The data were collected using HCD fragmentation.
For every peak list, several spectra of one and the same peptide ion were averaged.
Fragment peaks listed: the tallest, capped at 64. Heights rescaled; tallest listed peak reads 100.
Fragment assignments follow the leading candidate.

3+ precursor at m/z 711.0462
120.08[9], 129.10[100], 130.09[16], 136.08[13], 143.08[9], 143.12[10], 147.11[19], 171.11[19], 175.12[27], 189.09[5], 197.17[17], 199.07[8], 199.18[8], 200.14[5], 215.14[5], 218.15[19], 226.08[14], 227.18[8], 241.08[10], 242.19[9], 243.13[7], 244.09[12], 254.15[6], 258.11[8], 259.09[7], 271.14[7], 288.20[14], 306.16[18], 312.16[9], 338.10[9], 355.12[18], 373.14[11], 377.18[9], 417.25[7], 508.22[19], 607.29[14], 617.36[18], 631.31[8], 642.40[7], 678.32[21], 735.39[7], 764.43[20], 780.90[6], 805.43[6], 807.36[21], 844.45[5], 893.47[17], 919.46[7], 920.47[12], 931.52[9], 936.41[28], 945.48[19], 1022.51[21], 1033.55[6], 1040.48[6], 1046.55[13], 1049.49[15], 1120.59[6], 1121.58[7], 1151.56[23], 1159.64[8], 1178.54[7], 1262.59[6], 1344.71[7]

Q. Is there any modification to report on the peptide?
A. None.

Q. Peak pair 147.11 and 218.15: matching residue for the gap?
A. The step is 71.04; alanine (A) has residue mass 71.04 and matches it.

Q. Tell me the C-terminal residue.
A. Lysine [K].

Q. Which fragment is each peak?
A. y1+ +K 147.11 | y2+ +A 218.15 | y8+ 931.52 | y9+ +D 1046.55 | y10+ +I 1159.64 | y12+ +GQ 1344.71 | y14++ +SE 780.90 | y17++ +SEL 945.48 | b2+ +KI 242.19 | b8+ 844.45 | y1-H2O+ 129.10 | y1-NH3+ 130.09 | y2-H2O+ 200.14

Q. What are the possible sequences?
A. KISELSEGQIDTLRDEVAK - very strong, 99%

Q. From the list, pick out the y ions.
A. y1, y2, y8, y9, y10, y12, y14 and y17.